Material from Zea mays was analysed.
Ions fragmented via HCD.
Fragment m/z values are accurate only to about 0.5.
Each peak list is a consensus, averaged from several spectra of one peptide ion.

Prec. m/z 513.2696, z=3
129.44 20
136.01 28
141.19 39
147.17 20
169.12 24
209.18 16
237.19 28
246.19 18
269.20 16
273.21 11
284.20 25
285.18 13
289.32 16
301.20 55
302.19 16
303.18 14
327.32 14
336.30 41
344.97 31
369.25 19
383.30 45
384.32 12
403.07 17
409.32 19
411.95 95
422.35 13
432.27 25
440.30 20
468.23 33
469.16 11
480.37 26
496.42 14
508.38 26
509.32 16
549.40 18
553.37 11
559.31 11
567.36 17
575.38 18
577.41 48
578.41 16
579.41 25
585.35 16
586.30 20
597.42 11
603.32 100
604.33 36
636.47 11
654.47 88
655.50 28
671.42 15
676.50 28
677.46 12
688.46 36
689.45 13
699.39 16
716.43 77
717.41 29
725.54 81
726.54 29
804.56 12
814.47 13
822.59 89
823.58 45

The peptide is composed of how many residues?
A total of 14 residues.

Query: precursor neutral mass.
1536.787 Da, found by subtracting 1.00728 from the m/z and multiplying the difference by 3.

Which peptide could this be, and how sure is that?
YHMNGLPAGTIHVK
Confidence: 99%
Alternative assignments: nothing close

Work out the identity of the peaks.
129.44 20 ?
136.01 28 ?
141.19 39 ?
147.17 20 y1
169.12 24 ?
209.18 16 ?
237.19 28 ?
246.19 18 y2
269.20 16 ?
273.21 11 a2
284.20 25 ?
285.18 13 ?
289.32 16 ?
301.20 55 b2
302.19 16 ?
303.18 14 ?
327.32 14 ?
336.30 41 ?
344.97 31 ?
369.25 19 ?
383.30 45 y3
384.32 12 y3 isotope
403.07 17 ?
409.32 19 ?
411.95 95 y8++
422.35 13 ?
432.27 25 b3
440.30 20 ?
468.23 33 y9++
469.16 11 ?
480.37 26 ?
496.42 14 y4
508.38 26 ?
509.32 16 ?
549.40 18 ?
553.37 11 ?
559.31 11 ?
567.36 17 ?
575.38 18 ?
577.41 48 ?
578.41 16 ?
579.41 25 y5-H2O
585.35 16 ?
586.30 20 b5-NH3
597.42 11 y5
603.32 100 b5
604.33 36 b5 isotope
636.47 11 y6-H2O
654.47 88 y6
655.50 28 y6 isotope
671.42 15 ?
676.50 28 ?
677.46 12 ?
688.46 36 ?
689.45 13 ?
699.39 16 b6-NH3
716.43 77 b6
717.41 29 b6 isotope
725.54 81 y7
726.54 29 y7 isotope
804.56 12 ?
814.47 13 ?
822.59 89 y8
823.58 45 y8 isotope

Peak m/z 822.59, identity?
The peak at m/z 822.59 comes from y8, that is, the last 8 residues (PAGTIHVK), charge 1+.

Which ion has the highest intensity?
The annotation at m/z 603.32 is b5, which stands for the first 5 residues (YHMNG), charge 1+.

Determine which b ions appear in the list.
b2, b3, b5 and b6.

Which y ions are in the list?
y1, y2, y3, y4, y5, y6, y7, y8 and y9.